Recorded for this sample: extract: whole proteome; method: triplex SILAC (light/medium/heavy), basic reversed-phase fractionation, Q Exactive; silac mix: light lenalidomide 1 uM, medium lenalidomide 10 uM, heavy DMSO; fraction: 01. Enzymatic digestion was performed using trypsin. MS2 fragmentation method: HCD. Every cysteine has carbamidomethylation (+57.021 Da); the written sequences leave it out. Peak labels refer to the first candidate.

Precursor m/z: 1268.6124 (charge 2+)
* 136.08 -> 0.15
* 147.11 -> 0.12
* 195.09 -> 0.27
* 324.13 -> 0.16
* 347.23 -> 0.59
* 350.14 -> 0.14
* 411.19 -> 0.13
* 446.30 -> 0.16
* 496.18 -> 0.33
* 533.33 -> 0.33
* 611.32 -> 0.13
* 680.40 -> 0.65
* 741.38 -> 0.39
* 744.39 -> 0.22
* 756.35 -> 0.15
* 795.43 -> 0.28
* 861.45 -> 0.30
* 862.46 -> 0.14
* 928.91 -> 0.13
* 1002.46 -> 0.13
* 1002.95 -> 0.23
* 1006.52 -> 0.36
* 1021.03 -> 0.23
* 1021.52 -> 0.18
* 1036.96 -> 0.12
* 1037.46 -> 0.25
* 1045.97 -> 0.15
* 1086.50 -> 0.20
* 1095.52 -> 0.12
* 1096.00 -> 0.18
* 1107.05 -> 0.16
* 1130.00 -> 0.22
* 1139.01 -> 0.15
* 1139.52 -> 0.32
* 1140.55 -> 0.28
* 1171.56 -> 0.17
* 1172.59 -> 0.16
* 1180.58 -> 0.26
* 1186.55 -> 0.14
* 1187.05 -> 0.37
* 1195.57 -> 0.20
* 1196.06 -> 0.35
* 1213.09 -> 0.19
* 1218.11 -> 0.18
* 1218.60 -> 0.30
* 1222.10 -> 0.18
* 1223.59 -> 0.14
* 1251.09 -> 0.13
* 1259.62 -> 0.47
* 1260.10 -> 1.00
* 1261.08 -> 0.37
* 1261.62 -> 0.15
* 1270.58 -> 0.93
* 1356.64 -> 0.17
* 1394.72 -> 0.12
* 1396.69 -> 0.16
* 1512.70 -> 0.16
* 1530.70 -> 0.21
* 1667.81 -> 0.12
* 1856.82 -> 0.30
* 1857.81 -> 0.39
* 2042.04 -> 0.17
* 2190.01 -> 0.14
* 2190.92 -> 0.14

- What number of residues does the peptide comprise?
  Its length is 23 residues.

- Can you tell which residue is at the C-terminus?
  K, lysine.

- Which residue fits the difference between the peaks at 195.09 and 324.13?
  The interval measures 129.04 and matches glutamate (E), residue mass 129.04.

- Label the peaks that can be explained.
  147.11 y1 +K; 347.23 y3 +SL; 446.30 y4 +V; 533.33 y5 +S; 680.40 y6 +F; 795.43 y7 +D; 1006.52 y9 +PN; 1180.58 y11 +SS; 1396.69 y13 +SE; 756.35 y14++ +D; 1667.81 y15 +R; 1021.03 y18++ +FLI; 1107.05 y20++ +GD; 1171.56 y21++ +E; 195.09 b2 +GH; 324.13 b3 +E; 496.18 b5 +GD; 1140.55 b10; 1356.64 b12 +SE; 1530.70 b14 +SS; 1856.82 b17 +PND; 928.91 b17++; 1002.46 b18++ +F; 1045.97 b19++ +S; 2190.01 b20 +V; 1095.52 b20++; 1139.01 b21++ +S; 1195.57 b22++ +L; 1512.70 b14-H2O; 1036.96 b19-H2O++; 1037.46 b19-NH3++; 1086.50 b20-H2O++; 1130.00 b21-H2O++; 1186.55 b22-H2O++; 1187.05 b22-NH3++; 1259.62 prec-H2O++; 1260.10 prec-NH3++; 350.14 internal DFS; 1139.52 b21++ iso1; 1857.81 b17 iso1

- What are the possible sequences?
  GHEGDFLIRDSESSPNDFSVSLK
Est. probability: 99%

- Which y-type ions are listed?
  y1, y3, y4, y5, y6, y7, y9, y11, y13, y14, y15, y18, y20 and y21.

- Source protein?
  SH2/SH3 adapter protein NCK1 (NCK1, P16333), residues 300 to 322.

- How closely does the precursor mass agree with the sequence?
  The calculated m/z equals 1268.6012; accordingly, the error equals +8.9 ppm.